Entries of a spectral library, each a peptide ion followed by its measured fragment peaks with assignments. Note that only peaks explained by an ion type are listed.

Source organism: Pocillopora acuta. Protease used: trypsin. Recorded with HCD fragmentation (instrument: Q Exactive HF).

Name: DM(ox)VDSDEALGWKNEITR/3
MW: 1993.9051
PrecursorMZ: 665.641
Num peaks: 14
159.092 320 imm. W
175.119 770 y1
199.071 365 b2-CH4SO
263.070 919 b2
632.340 451 y5
644.308 319 prec-CH4SO+++
658.847 286 y11++
759.881 456 y13++
760.430 759 y6
817.396 874 y14++
866.927 729 y15++
867.430 907 y15++ M+1
946.515 260 y7
1003.534 999 y8
Posterior probability: 0.99

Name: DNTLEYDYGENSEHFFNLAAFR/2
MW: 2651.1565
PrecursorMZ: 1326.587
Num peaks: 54
215.139 98 internal TL
230.077 363 b2
243.134 111 internal LE
303.130 142 a3
313.114 612 b3-H2O
322.187 240 y2
331.125 866 b3
344.182 114 internal TLE
393.224 393 y3
426.198 469 b4-H2O
444.209 297 b4
464.262 521 y4
521.225 80 internal LEYD
555.240 230 b5-H2O
556.228 187 b5-NH3
573.251 354 b5
577.346 272 y5
691.394 451 y6
718.305 90 b6-H2O
719.293 116 b6-NH3
736.316 99 b6
819.886 141 y14++
838.457 732 y7
851.339 116 b7
892.908 99 y15-NH3++
901.419 443 y15++
958.933 169 y16++
985.526 747 y8
1031.960 77 y17-NH3++
1040.463 299 y17++
1096.471 109 y18-NH3++
1104.987 135 y18++
1105.493 201 y18++ M+1
1122.586 788 y9
1212.057 81 y20++
1251.628 260 y10
1269.079 80 y21++
1317.584 142 prec-H2O++
1318.078 377 prec-NH3++
1338.659 380 y11
1435.680 91 y12-NH3
1452.703 500 y12
1581.750 224 y13
1621.746 134 y14-NH3
1638.768 999 y14
1667.643 155 b14
1784.815 93 y15-NH3
1801.842 679 y15
1814.729 111 b15
1899.847 108 y16-NH3
1916.869 607 y16
1961.792 76 b16
2079.919 487 y17
2208.967 295 y18
Posterior probability: 0.99